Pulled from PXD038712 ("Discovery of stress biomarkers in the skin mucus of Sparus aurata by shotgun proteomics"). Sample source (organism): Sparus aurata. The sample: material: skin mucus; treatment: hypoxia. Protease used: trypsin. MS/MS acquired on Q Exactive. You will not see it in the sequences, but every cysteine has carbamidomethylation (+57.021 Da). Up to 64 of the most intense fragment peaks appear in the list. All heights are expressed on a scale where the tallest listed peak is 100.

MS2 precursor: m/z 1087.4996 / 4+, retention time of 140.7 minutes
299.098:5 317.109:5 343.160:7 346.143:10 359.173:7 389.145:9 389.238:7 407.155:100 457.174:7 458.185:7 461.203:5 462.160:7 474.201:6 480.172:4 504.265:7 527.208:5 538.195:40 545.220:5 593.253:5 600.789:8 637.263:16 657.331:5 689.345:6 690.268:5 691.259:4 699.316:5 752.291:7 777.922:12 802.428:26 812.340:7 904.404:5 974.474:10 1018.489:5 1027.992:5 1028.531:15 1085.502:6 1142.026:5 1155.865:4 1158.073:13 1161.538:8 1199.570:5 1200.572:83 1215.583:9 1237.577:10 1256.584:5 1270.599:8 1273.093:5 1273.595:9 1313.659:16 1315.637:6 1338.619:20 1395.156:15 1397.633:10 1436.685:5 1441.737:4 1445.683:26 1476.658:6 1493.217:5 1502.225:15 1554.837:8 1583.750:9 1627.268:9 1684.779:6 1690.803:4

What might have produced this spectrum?
DYQMVDINDSYLTLMDDSGDTREDLKLPEGDLGQDIEK [99%]

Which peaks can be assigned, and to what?
int. NDS-H2O: 299.098
int. NDS: 317.109
int. DIN: 343.160
int. MVD: 346.143
int. QMV: 359.173
b3-H2O: 389.145
y3: 389.238
b3: 407.155
int. DIND: 458.185
int. TLMD: 461.203
int. QMVD: 474.201
int. NDSY: 480.172
y4: 504.265
b4: 538.195
y11++: 600.789
b5: 637.263
y12++: 657.331
y6: 689.345
b6: 752.291
y14++: 777.922
y7: 802.428
y9: 974.474
y18++: 1028.531
y10-H2O: 1085.502
y21++: 1158.073
y31+++: 1161.538
y11: 1200.572
y22++: 1215.583
y33+++: 1237.577
y34+++: 1270.599
y23++: 1273.093
y23++ M+1: 1273.595
y12: 1313.659
y24++: 1338.619
y25++: 1395.156
y26-H2O++: 1436.685
y13: 1441.737
y26++: 1445.683
y27-H2O++: 1493.217
y27++: 1502.225
y14: 1554.837
y28++: 1583.750
y29++: 1627.268
y30++: 1684.779

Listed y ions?
y3, y4, y6, y7, y9, y11, y12, y13, y14, y18, y21, y22, y23, y24, y25, y26, y27, y28, y29, y30, y31, y33 and y34.

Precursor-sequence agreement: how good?
m/z calculated: 1087.5005. Resulting error: -0.9 ppm.

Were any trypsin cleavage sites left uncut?
2: after R22 and K26.

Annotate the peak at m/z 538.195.
Peak m/z 538.195 -> b4: the first 4 residues (DYQM), charge 1+.